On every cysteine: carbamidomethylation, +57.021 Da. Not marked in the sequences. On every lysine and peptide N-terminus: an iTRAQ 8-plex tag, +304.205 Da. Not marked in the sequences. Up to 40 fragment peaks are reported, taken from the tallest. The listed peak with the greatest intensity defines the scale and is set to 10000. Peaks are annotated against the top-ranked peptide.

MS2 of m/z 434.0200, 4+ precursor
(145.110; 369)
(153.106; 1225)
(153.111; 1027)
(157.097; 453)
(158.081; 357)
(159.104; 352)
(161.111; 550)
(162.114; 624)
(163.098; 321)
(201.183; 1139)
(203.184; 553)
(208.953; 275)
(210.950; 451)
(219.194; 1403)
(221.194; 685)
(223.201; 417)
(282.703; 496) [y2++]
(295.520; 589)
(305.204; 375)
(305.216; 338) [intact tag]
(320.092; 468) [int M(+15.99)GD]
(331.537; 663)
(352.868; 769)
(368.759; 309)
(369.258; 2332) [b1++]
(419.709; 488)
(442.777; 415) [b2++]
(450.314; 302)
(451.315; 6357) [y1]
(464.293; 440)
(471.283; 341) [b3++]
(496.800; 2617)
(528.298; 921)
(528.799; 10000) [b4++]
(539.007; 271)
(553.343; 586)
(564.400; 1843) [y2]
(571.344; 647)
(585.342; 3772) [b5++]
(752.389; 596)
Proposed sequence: KM(+15.99)GDLLK (99%)
PTMs: oxidation on M2
Chemical formula: C56[13C]21H137N18[15N]3O20S
Calculated mass: 1732.0685 Da
Precursor mass error: -10.1 ppm
Cleavages seen: 6 of 6
Neutral mass: 1732.051 Da

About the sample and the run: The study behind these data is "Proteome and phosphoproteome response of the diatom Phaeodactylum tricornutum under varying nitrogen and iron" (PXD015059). The material is from Phaeodactylum tricornutum. The diatom Phaeodactylum tricornutum was grown under varying iron levels over a diel cycle, or under short-term nitrogen changes with different nitrogen sources. The proteome and phosphoproteome were profiled with iTRAQ labelling to find phosphorylation changes tied to nutrient status. Measured on LTQ Orbitrap Velos.